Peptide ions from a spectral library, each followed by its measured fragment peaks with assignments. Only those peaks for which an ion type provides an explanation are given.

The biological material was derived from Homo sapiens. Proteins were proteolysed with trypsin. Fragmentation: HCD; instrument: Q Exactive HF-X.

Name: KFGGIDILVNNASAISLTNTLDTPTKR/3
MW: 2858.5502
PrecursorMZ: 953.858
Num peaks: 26
201.124 19 int. IS
501.317 37 y4
586.325 25 b11++
602.365 64 y5
618.324 19 b6
621.845 48 b12++
673.863 22 y12++
691.876 29 b14-H2O++
717.392 41 y6
731.408 34 b7
830.477 36 y7
844.492 40 b8
931.513 25 y8
943.565 43 b9
948.179 23 precursor-NH3+++
1045.564 54 y9
1129.562 19 y10-NH3
1146.608 100 y10
1242.656 19 y11-NH3
1259.678 42 y11
1329.694 27 b13
1346.725 79 y12
1400.727 27 b14
1459.789 22 y13
1513.798 20 y14-NH3
1617.860 20 y15
Est. probability: 99%

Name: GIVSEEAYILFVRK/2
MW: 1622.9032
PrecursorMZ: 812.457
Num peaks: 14
120.081 100 imm(F)
129.102 95 y1-H2O
130.086 39 y1-NH3
136.076 91 imm(Y)
143.118 51 a2
147.112 73 y1
171.113 66 b2
270.180 27 b3
549.346 27 y4
662.433 25 y5
938.576 29 y7
1009.617 33 y8
1138.645 32 y9
1354.739 49 y11
Est. probability: 99%